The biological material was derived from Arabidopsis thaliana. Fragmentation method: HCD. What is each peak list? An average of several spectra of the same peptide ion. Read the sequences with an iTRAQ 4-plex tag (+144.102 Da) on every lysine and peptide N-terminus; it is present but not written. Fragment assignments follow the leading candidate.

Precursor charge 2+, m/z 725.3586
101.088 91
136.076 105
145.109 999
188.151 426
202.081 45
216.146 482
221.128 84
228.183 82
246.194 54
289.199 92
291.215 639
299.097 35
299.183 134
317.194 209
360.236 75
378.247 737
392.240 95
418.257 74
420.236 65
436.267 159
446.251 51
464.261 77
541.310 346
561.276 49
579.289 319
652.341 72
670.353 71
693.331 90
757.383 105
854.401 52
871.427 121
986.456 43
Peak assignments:
- 291.215: y1 +K
- 378.247: y2 +S
- 541.310: y3 +Y
- 670.353: y4 +E
- 757.383: y5 +S
- 871.427: y6 +N
- 986.456: y7 +D
- 216.146: b1 +A
- 317.194: b2 +T
- 464.261: b3 +F
- 579.289: b4 +D
- 693.331: b5 +N
- 360.236: y2-H2O
- 652.341: y4-H2O
- 854.401: y6-NH3
- 299.183: b2-H2O
- 446.251: b3-H2O
- 561.276: b4-H2O
- 188.151: a1
- 289.199: a2
- 436.267: a3
- 202.081: internal NS
- 136.076: imm(Y)
- 145.109: tag ion
ID: ATFDNSEYSK
Reliability: 0.99
Lower-ranked matches: nothing close
PTMs: only the fixed ones
Elemental formula: C58[13C]6H96N14[15N]2O22
Calculated monoisotopic mass: 1448.7027 Da
Matched intensity: 90%
Bonds covered: 9 of 9
Protein match: Sedoheptulose-1,7-bisphosphatase, chloroplastic (At3g55800, P46283)
Residues: 268-277
Protein's organism: Arabidopsis thaliana
Stretches of unproven order: none